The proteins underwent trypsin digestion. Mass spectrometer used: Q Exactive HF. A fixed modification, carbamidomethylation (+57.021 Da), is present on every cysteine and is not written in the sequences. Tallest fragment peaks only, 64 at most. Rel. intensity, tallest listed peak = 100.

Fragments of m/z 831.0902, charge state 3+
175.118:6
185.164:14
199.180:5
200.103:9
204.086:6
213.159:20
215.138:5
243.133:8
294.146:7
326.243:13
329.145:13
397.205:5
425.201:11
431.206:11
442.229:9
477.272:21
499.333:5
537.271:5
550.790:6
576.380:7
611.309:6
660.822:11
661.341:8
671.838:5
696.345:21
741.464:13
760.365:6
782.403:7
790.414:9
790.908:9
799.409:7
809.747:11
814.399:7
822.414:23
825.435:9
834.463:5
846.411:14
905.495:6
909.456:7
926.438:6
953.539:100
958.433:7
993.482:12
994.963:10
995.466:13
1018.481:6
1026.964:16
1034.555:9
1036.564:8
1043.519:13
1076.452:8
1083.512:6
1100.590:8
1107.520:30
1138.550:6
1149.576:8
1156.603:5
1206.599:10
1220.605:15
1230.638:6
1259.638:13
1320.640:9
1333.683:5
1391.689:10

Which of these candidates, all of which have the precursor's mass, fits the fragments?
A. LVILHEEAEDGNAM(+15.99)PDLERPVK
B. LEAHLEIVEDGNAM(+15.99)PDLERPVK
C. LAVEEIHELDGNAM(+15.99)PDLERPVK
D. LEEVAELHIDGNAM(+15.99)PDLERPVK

Chosen: A (LVILHEEAEDGNAM(+15.99)PDLERPVK). Ion matches (b and y): 22 for A, 16 for B, 14 for C and 15 for D.

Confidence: 0.99
Fragment matches:
185.164  a2
213.159  b2
215.138  int(LE-CO)
243.133  int(LE)
326.243  b3
477.272  y8^2
499.333  y4
550.790  y9^2
576.380  b5
611.309  int(PDLER)
660.822  b12^2
671.838  y12^2
696.345  b13^2
741.464  y6
760.365  y20^3
809.747  p-CH4SO^3
834.463  b7
905.495  b8
926.438  y17-CH4SO^2
953.539  y8
958.433  y17^2
994.963  y18-CH4SO^2
995.466  y18-CH4SO^2 iso1
1026.964  y18^2
1034.555  b9
1083.512  y19^2
1100.590  y9
1149.576  b10
1206.599  b11
1320.640  b12
1391.689  b13